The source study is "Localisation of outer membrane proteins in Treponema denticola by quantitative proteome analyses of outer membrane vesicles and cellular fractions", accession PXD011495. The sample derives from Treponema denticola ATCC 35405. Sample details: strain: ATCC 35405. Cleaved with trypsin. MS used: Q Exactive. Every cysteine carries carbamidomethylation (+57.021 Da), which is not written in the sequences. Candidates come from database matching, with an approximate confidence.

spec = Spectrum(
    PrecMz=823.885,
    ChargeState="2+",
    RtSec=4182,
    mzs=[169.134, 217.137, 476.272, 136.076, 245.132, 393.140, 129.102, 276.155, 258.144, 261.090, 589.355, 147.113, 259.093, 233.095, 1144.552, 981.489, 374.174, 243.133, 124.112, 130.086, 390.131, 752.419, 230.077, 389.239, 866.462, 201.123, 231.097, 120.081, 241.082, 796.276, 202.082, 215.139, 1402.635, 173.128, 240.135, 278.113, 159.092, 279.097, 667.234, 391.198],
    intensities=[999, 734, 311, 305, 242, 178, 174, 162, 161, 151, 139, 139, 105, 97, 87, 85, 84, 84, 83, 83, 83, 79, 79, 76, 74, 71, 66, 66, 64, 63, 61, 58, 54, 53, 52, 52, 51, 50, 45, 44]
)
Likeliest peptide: LMEEYDNYLSIEK (99%)
PTMs: none
Elemental formula: C73H111N15O26S
Calculated monoisotopic mass: 1645.7545 Da
Explained intensity: 76%
Cleavages seen: 11 of 12
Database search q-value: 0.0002
Species: Treponema denticola
Peak identities: 129.102: y1-H2O, 130.086: y1-NH3, 136.076: Imm-Y, 147.113: y1, 173.128: int(LS-CO), 201.123: int(LS), 202.082: int(DN-CO), 215.139: int(IE-CO), 217.137: a2, 230.077: int(DN), 231.097: int(EE-CO), 233.095: int(ME-CO), 241.082: int(EE-H2O), 243.133: int(IE), 245.132: b2, 258.144: y2-H2O, 259.093: int(EE), 261.090: int(ME), 276.155: y2, 278.113: int(NY), 279.097: int(YD), 374.174: b3, 389.239: y3, 390.131: int(MEE), 391.198: int(NYL), 393.140: int(YDN), 476.272: y4, 589.355: y5, 752.419: y6, 866.462: y7, 981.489: y8, 1144.552: y9, 1402.635: y11